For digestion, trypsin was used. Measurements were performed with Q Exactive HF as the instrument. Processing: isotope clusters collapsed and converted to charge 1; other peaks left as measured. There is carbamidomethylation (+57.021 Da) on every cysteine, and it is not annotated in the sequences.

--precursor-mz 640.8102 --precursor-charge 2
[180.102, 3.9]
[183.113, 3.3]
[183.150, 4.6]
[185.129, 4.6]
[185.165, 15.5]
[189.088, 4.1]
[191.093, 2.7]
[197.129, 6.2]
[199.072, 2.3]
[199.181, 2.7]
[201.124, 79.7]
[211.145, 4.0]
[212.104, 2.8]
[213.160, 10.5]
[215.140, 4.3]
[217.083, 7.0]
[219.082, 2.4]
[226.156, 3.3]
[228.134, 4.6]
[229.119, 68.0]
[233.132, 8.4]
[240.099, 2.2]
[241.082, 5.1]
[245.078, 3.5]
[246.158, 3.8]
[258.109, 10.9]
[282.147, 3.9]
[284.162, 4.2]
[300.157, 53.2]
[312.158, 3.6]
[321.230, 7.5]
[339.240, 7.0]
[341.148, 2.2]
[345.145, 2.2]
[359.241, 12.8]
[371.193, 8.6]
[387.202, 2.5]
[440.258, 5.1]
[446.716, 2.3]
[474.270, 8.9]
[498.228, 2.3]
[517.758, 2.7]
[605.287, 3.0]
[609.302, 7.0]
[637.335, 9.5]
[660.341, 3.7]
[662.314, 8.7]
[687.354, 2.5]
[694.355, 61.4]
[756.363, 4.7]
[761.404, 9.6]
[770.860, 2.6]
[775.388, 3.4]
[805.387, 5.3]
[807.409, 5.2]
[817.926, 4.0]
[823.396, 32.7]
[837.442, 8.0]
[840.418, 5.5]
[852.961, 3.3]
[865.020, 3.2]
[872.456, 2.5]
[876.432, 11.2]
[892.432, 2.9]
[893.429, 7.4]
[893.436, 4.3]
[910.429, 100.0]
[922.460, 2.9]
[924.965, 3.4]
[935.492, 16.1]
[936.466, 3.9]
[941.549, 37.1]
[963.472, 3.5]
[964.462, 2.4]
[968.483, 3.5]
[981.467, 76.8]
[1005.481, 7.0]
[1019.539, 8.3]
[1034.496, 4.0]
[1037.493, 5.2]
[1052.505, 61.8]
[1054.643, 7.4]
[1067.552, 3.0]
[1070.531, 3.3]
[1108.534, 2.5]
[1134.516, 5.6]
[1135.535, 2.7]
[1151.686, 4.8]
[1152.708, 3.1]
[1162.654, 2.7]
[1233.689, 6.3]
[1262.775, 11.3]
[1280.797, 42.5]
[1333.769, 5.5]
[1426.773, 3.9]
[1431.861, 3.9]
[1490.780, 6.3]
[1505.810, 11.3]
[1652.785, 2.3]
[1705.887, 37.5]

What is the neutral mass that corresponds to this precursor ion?
1279.606 Da, calculated as (m/z − 1.00728) × 2.

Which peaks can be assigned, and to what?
{"910.429": "y8", "201.124": "a2", "981.467": "y9", "229.119": "b2", "1052.505": "y10", "694.355": "y6", "300.157": "b3", "823.396": "y7", "359.241": "y3", "637.335": "y5", "474.270": "y4", "371.193": "b4", "217.083": "internal SE", "805.387": "y7-18", "185.129": "internal LA", "189.088": "internal SE-28", "1034.496": "y10-18", "282.147": "b3-18", "246.158": "y2", "199.072": "internal SE-18", "446.716": "y8-18(2+)", "345.145": "internal ASEG"}

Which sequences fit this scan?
{"DLAASEGYDLAR": 0.99}

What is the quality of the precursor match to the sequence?
Computed m/z 640.8095, giving +1.1 ppm error.

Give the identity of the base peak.
The peak at m/z 910.429 comes from y8, that is, the last 8 residues (SEGYDLAR), charge 1+.